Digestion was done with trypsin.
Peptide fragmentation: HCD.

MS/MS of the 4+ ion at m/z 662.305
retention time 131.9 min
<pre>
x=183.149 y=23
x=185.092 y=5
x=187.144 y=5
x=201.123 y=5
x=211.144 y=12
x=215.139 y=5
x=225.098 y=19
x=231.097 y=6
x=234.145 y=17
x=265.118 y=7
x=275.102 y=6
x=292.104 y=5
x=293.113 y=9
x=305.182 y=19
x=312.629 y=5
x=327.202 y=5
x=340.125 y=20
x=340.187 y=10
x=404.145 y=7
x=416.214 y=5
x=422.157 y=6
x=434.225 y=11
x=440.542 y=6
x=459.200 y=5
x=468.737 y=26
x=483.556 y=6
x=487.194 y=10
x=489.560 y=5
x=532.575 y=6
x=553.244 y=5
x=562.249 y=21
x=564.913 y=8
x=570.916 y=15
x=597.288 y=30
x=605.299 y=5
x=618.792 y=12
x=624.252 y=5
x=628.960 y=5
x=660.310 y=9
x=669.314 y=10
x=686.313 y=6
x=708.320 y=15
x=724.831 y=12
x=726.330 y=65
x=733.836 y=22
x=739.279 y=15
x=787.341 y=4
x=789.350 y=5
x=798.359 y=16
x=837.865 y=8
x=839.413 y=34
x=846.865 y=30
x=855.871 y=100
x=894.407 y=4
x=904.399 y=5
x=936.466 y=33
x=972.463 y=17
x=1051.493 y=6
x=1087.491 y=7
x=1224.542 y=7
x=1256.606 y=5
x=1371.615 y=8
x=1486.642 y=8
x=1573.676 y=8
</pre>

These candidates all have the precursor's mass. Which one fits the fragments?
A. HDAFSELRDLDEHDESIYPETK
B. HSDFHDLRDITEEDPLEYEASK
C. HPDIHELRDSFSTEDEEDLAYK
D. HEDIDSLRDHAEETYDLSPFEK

Option B: HSDFHDLRDITEEDPLEYEASK. b and y ions matched to peaks: 0 for A, 25 for B, 0 for C and 0 for D.

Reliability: secure
Fragment matches: 183.15 (internal PL-CO) | 187.14 (internal IT-CO) | 211.14 (internal PL) | 215.14 (internal IT) | 225.10 (b2) | 231.10 (internal TE) | 234.15 (y2) | 265.12 (internal EY-CO) | 275.10 (internal EY-H2O) | 293.11 (internal EY) | 305.18 (y3) | 312.63 (b5++) | 340.13 (b3) | 340.19 (internal PLE) | 404.15 (internal EYE-H2O) | 416.21 (y4-H2O) | 422.16 (internal EYE) | 434.23 (y4) | 459.20 (a4) | 468.74 (y8++) | 487.19 (b4) | 489.56 (b12+++) | 532.58 (b13+++) | 553.24 (b9-H2O++) | 562.25 (b9++) | 570.92 (b14+++) | 597.29 (y5) | 618.79 (b10++) | 624.25 (b5) | 660.31 (b11-H2O++) | 669.31 (b11++) | 708.32 (y6-H2O) | 724.83 (b12-H2O++) | 726.33 (y6) | 733.84 (b12++) | 739.28 (b6) | 789.35 (b13-H2O++) | 798.36 (b13++) | 839.41 (y7) | 846.87 (b14-H2O++) | 855.87 (b14++) | 904.40 (b15++) | 936.47 (y8) | 1051.49 (y9)